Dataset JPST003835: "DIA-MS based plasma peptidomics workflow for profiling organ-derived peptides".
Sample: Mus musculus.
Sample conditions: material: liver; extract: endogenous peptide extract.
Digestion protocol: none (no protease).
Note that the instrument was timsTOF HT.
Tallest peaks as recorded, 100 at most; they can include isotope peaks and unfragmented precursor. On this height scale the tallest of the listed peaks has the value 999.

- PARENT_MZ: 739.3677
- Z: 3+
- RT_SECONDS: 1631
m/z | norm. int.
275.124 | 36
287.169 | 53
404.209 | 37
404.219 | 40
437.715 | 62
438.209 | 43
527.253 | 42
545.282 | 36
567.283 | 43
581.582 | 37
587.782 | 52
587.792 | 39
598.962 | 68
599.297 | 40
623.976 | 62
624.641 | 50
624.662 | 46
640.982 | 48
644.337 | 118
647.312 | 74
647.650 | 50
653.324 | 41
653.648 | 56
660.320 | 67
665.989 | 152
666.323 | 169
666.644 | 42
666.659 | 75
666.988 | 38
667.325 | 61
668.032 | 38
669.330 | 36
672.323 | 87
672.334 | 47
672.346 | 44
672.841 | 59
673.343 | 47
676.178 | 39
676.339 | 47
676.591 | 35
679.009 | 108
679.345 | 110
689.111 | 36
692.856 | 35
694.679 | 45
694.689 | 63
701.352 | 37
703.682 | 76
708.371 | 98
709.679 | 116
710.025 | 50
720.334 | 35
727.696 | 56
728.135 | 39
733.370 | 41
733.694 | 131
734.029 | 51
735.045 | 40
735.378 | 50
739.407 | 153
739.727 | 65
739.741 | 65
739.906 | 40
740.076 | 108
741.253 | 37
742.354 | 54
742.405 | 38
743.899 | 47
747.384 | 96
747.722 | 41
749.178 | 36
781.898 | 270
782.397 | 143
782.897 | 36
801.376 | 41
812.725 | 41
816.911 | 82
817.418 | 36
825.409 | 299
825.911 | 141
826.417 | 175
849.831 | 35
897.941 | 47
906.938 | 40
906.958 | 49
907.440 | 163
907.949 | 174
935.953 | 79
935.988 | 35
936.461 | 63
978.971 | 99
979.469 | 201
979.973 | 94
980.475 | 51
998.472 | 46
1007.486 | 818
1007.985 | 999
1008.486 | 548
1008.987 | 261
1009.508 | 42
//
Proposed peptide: HHSAQELAGSRIGAFSYGSGLA 99%
Chemical formula: C96H146N30O31; Calculated monoisotopic mass: 2215.0770 Da; Precursor mass error: +1.9 ppm; Share of listed intensity explained: 55%; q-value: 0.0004; Protein match: Hydroxymethylglutaryl-CoA synthase, mitochondrial (Hmgcs2, P54869); Location: 396-417; Taxon: Mus musculus; Precursor neutral mass: 2215.081 Da; Residues the ladder does not order: S3-A8, G9-R11, G18-S19, L21-A22
Fragment ions: 275.124 b2, 404.219 y5, 437.715 b8²⁺, 567.283 y6, 587.792 b11²⁺, 644.337 b12²⁺, 672.841 b13²⁺, 673.343 b13²⁺ iso1, 708.371 b14²⁺, 733.370 p-H2O³⁺, 733.694 p-NH3³⁺, 734.029 p-NH3³⁺ iso1, 781.898 b15²⁺, 782.397 b15²⁺ iso1, 782.897 b15²⁺ iso2, 801.376 y8, 816.911 b16-NH3²⁺, 817.418 b16-NH3²⁺ iso1, 825.409 b16²⁺, 825.911 b16²⁺ iso1, 826.417 b16²⁺ iso2, 897.941 b17-H2O²⁺, 906.938 b17²⁺, 978.971 b19²⁺, 979.469 b19²⁺ iso1, 979.973 b19²⁺ iso2, 980.475 b19²⁺ iso3, 998.472 b20-H2O²⁺, 1007.486 b20²⁺, 1007.985 b20²⁺ iso1, 1008.486 b20²⁺ iso2, 1008.987 b20²⁺ iso3